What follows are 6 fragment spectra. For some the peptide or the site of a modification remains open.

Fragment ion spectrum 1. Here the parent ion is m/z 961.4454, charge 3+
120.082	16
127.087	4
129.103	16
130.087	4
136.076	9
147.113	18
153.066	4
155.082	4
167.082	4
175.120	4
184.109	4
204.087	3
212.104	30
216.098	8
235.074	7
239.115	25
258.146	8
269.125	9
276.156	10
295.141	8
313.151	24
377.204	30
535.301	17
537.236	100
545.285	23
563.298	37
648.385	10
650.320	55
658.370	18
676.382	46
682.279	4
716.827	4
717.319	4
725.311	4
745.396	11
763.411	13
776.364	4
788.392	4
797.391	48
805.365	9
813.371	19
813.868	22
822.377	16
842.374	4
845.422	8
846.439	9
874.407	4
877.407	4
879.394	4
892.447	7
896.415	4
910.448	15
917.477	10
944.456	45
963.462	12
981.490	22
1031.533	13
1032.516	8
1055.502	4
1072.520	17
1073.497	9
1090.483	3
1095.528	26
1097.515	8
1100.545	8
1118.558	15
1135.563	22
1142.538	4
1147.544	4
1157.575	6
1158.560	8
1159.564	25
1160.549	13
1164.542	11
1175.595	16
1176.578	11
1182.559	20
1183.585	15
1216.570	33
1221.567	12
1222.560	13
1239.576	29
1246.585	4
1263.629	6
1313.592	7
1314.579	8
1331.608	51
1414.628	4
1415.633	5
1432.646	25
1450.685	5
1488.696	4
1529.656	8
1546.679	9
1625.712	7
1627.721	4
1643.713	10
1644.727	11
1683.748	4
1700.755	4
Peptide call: HTGPGILSM(ox)ANSGPNTN(deam)GSQFFIC(cam)TEK
Chance of being right: 0.99
Alternatives: none found
Formula: C122H188N34O43S2
Intensity explained: 82%
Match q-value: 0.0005
Peak identities:
m/z 120.082: imm(F)
m/z 127.087: int. GP-CO
m/z 129.103: y1-H2O
m/z 130.087: y1-NH3
m/z 147.113: y1
m/z 155.082: int. GP
m/z 184.109: int. PN-CO
m/z 212.104: int. PN
m/z 216.098: int. NT
m/z 235.074: int. SM(ox)
m/z 239.115: b2
m/z 258.146: y2-H2O
m/z 269.125: y4++
m/z 276.156: y2
m/z 295.141: int. PNT-H2O
m/z 313.151: int. PNT
m/z 377.204: y3
m/z 535.301: a6
m/z 537.236: y4
m/z 545.285: b6-H2O
m/z 563.298: b6
m/z 648.385: a7
m/z 650.320: y5
m/z 658.370: b7-H2O
m/z 676.382: b7
m/z 716.827: y12++
m/z 717.319: b15-NH3++
m/z 745.396: b8-H2O
m/z 763.411: b8
m/z 776.364: b16++
m/z 797.391: y6
m/z 813.371: y14-H2O++
m/z 813.868: y14-NH3++
m/z 822.377: y14++
m/z 842.374: y15-NH3++
m/z 892.447: b9-H2O
m/z 910.448: b9
m/z 944.456: y7
m/z 963.462: b10-H2O
m/z 981.490: b10
m/z 1031.533: b11-CH4SO
m/z 1055.502: y8-NH3
m/z 1072.520: y8
m/z 1095.528: b11
m/z 1118.558: b12-CH4SO
m/z 1142.538: y9-NH3
m/z 1159.564: y9
m/z 1164.542: b12-H2O
m/z 1182.559: b12
m/z 1216.570: y10
m/z 1221.567: b13-H2O
m/z 1222.560: b13-NH3
m/z 1239.576: b13
m/z 1313.592: y11-H2O
m/z 1314.579: y11-NH3
m/z 1331.608: y11
m/z 1414.628: y12-H2O
m/z 1415.633: y12-NH3
m/z 1432.646: y12
m/z 1450.685: b15
m/z 1529.656: y13-NH3
m/z 1546.679: y13
m/z 1625.712: y14-H2O
m/z 1683.748: y15-NH3
m/z 1700.755: y15

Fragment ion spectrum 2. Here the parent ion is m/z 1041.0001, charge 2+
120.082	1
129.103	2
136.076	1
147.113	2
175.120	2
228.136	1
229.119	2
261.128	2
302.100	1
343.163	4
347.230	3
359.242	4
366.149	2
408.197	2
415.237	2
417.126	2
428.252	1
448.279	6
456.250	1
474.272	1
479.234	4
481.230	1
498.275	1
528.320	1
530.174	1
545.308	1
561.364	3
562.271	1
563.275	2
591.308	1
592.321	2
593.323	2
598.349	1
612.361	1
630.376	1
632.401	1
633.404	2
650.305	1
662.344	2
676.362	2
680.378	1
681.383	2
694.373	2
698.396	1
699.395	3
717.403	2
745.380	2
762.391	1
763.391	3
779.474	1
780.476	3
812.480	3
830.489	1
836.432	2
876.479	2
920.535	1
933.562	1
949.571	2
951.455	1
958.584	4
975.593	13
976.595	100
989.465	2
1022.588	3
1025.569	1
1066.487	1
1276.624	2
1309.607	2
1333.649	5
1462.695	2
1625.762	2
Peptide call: VENLYEGPLDDQYAN(deam)AIR
Chance of being right: 0.90
Alternatives: none found
Formula: C91H137N23O33
Intensity explained: 14%
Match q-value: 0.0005
Peak identities:
m/z 136.076: imm(Y)
m/z 175.120: y1
m/z 229.119: b2
m/z 343.163: b3
m/z 359.242: y3
m/z 428.252: a4
m/z 456.250: b4
m/z 474.272: y4
m/z 545.308: y5
m/z 836.432: y7
m/z 951.455: y8
m/z 1066.487: y9
m/z 1276.624: y11
m/z 1333.649: y12
m/z 1462.695: y13
m/z 1625.762: y14

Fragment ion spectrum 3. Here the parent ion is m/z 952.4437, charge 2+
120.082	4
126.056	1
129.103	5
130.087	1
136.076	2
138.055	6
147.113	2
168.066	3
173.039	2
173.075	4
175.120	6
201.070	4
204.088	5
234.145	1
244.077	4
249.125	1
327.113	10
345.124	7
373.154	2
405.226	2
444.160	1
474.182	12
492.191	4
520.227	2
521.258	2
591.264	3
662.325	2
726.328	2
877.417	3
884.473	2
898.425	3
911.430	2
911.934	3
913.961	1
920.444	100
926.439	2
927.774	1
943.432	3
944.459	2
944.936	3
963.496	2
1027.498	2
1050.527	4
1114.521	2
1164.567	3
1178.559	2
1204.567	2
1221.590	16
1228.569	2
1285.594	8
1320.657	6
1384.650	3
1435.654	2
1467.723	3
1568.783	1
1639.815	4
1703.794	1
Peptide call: MAS(-h2o)TFVGNSTSIQEM(ox)FR
Chance of being right: 0.20
Alternatives: MAST(-h2o)FVGNSTSIQEM(ox)FR - 0.20; something unlisted - 0.60
The fragments leave the site open.
Peak identities (top candidate):
m/z 120.082: imm(F)
m/z 175.120: y1
m/z 373.154: b4
m/z 405.226: y3-CH4SO
m/z 520.227: b5
m/z 662.325: y5-CH4SO
m/z 726.328: y5
m/z 920.444: precursor-CH4SO++
m/z 926.439: y7
m/z 943.432: precursor-H2O++
m/z 963.496: y8-CH4SO
m/z 1027.498: y8
m/z 1050.527: y9-CH4SO
m/z 1114.521: y9
m/z 1164.567: y10-CH4SO
m/z 1178.559: b12
m/z 1221.590: y11-CH4SO
m/z 1228.569: y10
m/z 1285.594: y11
m/z 1320.657: y12-CH4SO
m/z 1384.650: y12
m/z 1435.654: b14
m/z 1467.723: y13-CH4SO
m/z 1568.783: y14-CH4SO

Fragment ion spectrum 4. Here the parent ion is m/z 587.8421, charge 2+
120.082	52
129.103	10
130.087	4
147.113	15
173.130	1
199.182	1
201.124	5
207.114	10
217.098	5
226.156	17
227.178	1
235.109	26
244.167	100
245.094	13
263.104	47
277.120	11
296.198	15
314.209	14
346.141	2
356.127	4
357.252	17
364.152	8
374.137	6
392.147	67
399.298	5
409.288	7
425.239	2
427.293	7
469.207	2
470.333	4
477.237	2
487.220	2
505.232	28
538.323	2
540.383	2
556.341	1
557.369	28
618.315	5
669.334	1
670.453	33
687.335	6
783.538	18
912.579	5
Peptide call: (fo)-SFELLSLLPK
Chance of being right: 0.60
Alternatives: S(fo)FELLSLLPK - 0.25
The fragments leave the site open.
Peak identities (top candidate):
m/z 120.082: imm(F)
m/z 129.103: y1-H2O
m/z 130.087: y1-NH3
m/z 147.113: y1
m/z 173.130: int. LS-CO
m/z 199.182: int. LL-CO
m/z 201.124: int. LS
m/z 226.156: y2-H2O
m/z 227.178: int. LL
m/z 235.109: a2
m/z 244.167: y2
m/z 245.094: b2-H2O
m/z 263.104: b2
m/z 277.120: int. FE
m/z 296.198: int. LLS-H2O
m/z 314.209: int. LLS
m/z 357.252: y3
m/z 364.152: a3
m/z 374.137: b3-H2O
m/z 392.147: b3
m/z 427.293: int. LLSL
m/z 470.333: y4
m/z 477.237: a4
m/z 487.220: b4-H2O
m/z 505.232: b4
m/z 557.369: y5
m/z 618.315: b5
m/z 670.453: y6
m/z 687.335: b6-H2O
m/z 783.538: y7
m/z 912.579: y8

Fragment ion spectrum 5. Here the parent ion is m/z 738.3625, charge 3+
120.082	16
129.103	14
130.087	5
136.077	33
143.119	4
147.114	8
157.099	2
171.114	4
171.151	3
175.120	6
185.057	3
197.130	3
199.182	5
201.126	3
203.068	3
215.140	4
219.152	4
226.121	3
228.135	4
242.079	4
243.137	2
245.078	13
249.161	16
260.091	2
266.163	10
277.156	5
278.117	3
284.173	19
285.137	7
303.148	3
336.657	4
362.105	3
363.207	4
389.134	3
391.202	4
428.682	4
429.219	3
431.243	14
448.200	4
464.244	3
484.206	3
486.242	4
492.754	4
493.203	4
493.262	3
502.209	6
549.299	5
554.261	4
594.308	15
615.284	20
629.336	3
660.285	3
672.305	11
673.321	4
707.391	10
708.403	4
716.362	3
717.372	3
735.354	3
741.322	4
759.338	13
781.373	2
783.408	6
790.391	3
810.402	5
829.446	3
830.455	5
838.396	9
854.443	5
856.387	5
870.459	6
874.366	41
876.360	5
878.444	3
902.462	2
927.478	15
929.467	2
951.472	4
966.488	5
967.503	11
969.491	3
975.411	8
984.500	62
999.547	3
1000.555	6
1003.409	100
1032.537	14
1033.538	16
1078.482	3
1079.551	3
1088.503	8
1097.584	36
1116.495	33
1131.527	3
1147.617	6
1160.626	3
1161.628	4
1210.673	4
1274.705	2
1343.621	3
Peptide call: M(ox)VLS(-h2o)GEGSDEILGGYLYFHK
Chance of being right: 0.45
Alternatives: M(ox)VLSGE(-h2o)GSDEILGGYLYFHK - 0.40; something unlisted - 0.15
The fragments leave the site open.
Peak identities (top candidate):
m/z 120.082: imm(F)
m/z 129.103: y1-H2O
m/z 130.087: y1-NH3
m/z 136.077: imm(Y)
m/z 143.119: int. LG-CO
m/z 147.114: y1
m/z 171.114: int. LG
m/z 185.057: int. SD-H2O
m/z 203.068: int. SD
m/z 215.140: int. EI-CO
m/z 228.135: int. LGG
m/z 242.079: int. GSD-H2O
m/z 243.137: int. EI
m/z 245.078: int. DE
m/z 249.161: int. YL-CO
m/z 260.091: int. GSD
m/z 266.163: y2-H2O
m/z 277.156: int. YL
m/z 278.117: int. GGY
m/z 284.173: y2
m/z 285.137: int. FH
m/z 389.134: int. EGSD
m/z 391.202: int. LGGY
m/z 429.219: b4
m/z 431.243: y3
m/z 448.200: int. YFH
m/z 464.244: y7++
m/z 486.242: b5
m/z 492.754: y8++
m/z 549.299: y9++
m/z 594.308: y4
m/z 615.284: b6
m/z 672.305: b7
m/z 707.391: y5
m/z 741.322: b8-H2O
m/z 759.338: b8
m/z 870.459: y6
m/z 874.366: b9
m/z 927.478: y7
m/z 975.411: a10
m/z 984.500: y8
m/z 1003.409: b10
m/z 1088.503: a11
m/z 1097.584: y9
m/z 1116.495: b11
m/z 1210.673: y10
m/z 1343.621: b14

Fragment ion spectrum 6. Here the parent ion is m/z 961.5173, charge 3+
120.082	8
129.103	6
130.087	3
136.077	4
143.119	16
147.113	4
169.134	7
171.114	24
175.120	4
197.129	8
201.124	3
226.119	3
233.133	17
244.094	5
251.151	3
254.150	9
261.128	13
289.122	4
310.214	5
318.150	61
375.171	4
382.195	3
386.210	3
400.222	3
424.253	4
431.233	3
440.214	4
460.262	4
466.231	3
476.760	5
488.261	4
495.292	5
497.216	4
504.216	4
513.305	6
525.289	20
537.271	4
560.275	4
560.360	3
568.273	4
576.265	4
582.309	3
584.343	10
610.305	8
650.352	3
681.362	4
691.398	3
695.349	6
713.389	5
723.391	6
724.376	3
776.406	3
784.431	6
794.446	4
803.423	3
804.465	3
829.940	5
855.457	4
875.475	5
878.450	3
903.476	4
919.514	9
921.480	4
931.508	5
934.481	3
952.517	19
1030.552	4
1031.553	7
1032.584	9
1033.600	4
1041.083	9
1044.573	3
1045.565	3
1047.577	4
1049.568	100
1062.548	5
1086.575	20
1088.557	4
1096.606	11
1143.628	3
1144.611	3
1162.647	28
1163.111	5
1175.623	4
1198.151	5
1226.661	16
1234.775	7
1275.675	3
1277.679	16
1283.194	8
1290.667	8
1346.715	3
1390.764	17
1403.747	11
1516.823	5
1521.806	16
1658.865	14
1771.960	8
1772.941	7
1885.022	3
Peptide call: GIM(ox)LGADQPVILHMLDIPPAAEALN(-nh3)GVK
Chance of being right: 0.70
Alternatives: something unlisted - 0.30
Peak identities:
m/z 129.103: y1-H2O
m/z 130.087: y1-NH3
m/z 143.119: a2
m/z 147.113: y1
m/z 169.134: int. PV-CO
m/z 171.114: b2
m/z 197.129: int. PV
m/z 226.119: int. QP
m/z 233.133: int. IM(ox)-CO
m/z 244.094: int. DQ
m/z 251.151: int. LH
m/z 254.150: b3-CH4SO
m/z 261.128: int. IM(ox)
m/z 310.214: int. PVI
m/z 318.150: b3
m/z 382.195: int. LHM
m/z 400.222: y4
m/z 431.233: b4
m/z 440.214: int. DQPV
m/z 460.262: a5
m/z 466.231: int. PPAAE
m/z 476.760: y10++
m/z 488.261: b5
m/z 495.292: b6-CH4SO
m/z 513.305: y5
m/z 525.289: y11++
m/z 537.271: int. PPAAEA
m/z 560.360: int. PVILH
m/z 584.343: y6
m/z 681.362: b13++
m/z 691.398: int. PVILHM
m/z 713.389: y7
m/z 784.431: y8
m/z 803.423: b15++
m/z 829.940: y16++
m/z 855.457: y9
m/z 952.517: y10
m/z 1031.553: y11-H2O
m/z 1032.584: y20-NH3++
m/z 1041.083: y20++
m/z 1049.568: y11
m/z 1096.606: y21-NH3++
m/z 1162.647: y12
m/z 1198.151: y23++
m/z 1226.661: y24++
m/z 1277.679: y13
m/z 1283.194: y25++
m/z 1290.667: b25++
m/z 1390.764: y14
m/z 1521.806: y15
m/z 1658.865: y16
m/z 1771.960: y17
m/z 1885.022: y18

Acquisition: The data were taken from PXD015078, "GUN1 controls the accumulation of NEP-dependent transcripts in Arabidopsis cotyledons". Sample: Arabidopsis thaliana. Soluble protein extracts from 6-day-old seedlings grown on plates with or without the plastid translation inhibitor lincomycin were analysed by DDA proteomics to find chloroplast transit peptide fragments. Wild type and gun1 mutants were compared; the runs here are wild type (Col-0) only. enzyme=trypsin. Measured on Q Exactive.